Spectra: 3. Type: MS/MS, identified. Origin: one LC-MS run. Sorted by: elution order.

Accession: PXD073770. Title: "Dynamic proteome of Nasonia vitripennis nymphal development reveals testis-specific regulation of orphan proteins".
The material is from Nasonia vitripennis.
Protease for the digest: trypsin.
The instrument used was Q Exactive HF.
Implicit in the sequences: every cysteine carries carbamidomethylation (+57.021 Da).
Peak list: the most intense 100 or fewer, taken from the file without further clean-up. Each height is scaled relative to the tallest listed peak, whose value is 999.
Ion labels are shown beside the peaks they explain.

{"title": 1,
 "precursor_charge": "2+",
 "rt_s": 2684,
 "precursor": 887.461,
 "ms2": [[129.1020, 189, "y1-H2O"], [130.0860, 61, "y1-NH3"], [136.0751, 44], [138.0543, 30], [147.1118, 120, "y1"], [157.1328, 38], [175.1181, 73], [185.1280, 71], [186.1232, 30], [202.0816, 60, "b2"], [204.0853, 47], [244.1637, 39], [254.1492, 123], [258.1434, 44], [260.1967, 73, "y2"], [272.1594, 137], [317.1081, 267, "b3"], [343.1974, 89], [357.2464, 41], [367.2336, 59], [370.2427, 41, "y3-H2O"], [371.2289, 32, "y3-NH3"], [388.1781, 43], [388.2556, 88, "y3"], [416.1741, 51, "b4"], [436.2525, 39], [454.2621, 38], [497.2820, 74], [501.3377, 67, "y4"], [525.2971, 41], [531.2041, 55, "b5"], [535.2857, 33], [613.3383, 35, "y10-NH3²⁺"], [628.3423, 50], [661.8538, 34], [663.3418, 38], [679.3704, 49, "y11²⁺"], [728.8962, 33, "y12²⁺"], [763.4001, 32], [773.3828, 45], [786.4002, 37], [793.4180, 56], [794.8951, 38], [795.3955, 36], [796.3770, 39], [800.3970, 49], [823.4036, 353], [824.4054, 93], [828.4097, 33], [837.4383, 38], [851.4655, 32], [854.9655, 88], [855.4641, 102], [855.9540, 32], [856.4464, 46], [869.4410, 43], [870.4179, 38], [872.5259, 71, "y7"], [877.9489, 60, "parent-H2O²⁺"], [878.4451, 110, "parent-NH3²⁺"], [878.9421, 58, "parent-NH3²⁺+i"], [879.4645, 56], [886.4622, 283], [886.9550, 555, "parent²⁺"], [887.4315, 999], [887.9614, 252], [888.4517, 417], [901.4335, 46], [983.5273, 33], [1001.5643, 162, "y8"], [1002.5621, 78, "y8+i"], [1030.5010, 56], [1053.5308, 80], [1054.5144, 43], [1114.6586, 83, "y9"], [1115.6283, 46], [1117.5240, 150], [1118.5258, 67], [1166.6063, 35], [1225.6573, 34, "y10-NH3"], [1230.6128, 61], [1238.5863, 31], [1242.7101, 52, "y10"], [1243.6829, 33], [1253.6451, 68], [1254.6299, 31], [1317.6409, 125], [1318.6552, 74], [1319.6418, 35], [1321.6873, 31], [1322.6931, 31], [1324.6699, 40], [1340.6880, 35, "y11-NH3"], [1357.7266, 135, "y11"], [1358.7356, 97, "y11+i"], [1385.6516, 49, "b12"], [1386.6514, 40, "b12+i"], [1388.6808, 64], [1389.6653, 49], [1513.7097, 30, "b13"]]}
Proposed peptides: {"SNDVDQIENEKIQIK with an M+1 precursor": 0.99}
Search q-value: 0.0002
Measured neutral mass: 1772.907 Da (M+1 peak)
Order not shown by the fragments: S1-N2, N9-K11

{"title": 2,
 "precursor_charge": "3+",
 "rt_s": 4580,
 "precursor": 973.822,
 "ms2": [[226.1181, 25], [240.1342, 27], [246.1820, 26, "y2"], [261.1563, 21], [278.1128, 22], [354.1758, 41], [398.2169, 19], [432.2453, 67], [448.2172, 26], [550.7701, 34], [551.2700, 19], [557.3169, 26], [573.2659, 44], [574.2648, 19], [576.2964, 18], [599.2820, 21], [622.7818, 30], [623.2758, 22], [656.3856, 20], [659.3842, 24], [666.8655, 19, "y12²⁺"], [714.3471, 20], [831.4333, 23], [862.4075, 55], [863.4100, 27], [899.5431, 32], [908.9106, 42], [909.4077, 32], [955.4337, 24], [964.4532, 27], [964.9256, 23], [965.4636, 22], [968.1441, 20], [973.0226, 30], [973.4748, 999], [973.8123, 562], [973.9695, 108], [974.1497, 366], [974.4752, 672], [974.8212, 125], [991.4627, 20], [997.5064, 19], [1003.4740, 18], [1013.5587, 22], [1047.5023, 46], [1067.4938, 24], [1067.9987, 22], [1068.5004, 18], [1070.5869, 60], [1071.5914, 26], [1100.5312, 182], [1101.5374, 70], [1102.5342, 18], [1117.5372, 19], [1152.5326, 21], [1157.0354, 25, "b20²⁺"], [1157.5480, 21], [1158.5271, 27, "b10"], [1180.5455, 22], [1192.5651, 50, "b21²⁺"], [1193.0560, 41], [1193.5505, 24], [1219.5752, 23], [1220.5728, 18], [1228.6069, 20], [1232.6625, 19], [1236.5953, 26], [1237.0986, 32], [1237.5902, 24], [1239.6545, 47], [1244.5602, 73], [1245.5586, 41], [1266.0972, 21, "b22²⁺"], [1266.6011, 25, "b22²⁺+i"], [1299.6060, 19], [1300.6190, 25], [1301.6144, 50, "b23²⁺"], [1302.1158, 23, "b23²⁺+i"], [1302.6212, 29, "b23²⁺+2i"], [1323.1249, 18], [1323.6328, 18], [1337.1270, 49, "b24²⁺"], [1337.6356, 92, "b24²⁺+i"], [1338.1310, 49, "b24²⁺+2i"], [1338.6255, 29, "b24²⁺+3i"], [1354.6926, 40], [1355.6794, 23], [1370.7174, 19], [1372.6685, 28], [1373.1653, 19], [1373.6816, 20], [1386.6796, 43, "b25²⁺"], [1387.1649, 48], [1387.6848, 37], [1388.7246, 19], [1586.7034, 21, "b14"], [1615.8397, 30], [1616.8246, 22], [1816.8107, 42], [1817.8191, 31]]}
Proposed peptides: {"LRDQMEENAALAEDLAQREEAFAAVK with an M+1 precursor": 0.90}
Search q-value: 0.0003
Species: Nasonia vitripennis
Measured neutral mass: 2918.444 Da (M+1 peak)
Order not shown by the fragments: L1-A10, L11-D14, L15-E20

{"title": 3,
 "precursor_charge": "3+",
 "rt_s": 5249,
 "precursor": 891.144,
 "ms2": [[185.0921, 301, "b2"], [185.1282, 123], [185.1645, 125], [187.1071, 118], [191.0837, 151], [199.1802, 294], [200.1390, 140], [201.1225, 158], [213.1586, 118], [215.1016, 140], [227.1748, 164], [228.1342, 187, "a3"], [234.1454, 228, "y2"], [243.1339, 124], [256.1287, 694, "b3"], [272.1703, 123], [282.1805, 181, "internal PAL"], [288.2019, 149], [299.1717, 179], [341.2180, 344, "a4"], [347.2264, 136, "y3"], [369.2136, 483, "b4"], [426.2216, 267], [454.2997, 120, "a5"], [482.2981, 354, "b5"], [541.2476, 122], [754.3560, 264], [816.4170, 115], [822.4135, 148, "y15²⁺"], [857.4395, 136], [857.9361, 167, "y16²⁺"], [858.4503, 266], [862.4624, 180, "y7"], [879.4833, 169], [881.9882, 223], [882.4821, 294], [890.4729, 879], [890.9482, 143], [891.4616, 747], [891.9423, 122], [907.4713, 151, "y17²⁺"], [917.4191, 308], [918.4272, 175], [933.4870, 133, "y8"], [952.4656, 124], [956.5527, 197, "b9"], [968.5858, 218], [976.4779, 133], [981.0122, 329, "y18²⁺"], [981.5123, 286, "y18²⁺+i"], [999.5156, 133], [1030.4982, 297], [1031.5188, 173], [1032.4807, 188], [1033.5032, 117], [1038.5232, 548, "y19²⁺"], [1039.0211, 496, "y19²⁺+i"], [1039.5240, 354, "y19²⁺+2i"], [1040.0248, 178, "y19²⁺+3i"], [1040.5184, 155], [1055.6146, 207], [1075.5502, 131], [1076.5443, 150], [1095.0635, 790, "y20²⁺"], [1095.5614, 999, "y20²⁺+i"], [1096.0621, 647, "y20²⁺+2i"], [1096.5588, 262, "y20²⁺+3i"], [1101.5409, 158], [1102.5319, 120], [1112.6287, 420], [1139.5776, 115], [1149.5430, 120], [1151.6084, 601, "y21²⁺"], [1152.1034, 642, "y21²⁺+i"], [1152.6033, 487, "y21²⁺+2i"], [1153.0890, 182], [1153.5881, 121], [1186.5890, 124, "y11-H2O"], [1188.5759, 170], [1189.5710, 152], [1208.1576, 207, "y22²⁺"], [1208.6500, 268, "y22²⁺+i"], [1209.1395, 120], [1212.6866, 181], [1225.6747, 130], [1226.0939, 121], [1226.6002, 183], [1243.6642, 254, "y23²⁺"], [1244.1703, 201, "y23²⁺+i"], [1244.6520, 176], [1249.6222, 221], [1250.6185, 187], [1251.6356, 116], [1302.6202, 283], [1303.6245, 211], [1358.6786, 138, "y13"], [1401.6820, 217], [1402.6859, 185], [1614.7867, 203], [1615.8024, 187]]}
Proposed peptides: {"SPALLLDFVAREPGEAAASWLEISK with an M+1 precursor": 0.99}
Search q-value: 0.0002
Species: Nasonia vitripennis
Measured neutral mass: 2670.410 Da (M+1 peak)
Order not shown by the fragments: S1-P2, R11-E12, P13-A17, S19-E22, S24-K25